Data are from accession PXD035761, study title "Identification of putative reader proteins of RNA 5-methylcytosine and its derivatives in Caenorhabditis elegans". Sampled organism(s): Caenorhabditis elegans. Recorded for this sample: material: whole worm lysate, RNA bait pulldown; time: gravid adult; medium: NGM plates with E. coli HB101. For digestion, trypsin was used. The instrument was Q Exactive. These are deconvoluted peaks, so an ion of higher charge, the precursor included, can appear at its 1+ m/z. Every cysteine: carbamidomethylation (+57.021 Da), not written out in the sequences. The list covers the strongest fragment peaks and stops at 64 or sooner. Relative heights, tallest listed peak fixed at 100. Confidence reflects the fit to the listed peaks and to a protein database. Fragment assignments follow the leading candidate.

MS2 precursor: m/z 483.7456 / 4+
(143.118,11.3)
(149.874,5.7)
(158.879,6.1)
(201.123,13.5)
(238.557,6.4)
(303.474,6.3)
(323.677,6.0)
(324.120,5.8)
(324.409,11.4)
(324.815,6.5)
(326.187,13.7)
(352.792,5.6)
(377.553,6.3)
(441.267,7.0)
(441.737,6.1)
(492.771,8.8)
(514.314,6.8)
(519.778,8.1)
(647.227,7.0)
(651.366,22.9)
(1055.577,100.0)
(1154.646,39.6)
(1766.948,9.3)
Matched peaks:
y4: 514.314
y5: 651.366
y5 2+: 326.187
y8 2+: 492.771
y9: 1055.577
y10: 1154.646
y9-NH3 2+: 519.778
b6-H2O: 647.227
Putative peptide: EFADSDIVASFVHNRPK
Confidence: 0.90
Elemental formula: C86H130N24O27
Calculated mass: 1930.9537 Da
Mass error: -0.2 ppm
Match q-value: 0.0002
Protein's organism: Caenorhabditis elegans
Neutral mass: 1930.953 Da
Order taken from the database: E1-I7, S10-V12, N14-K17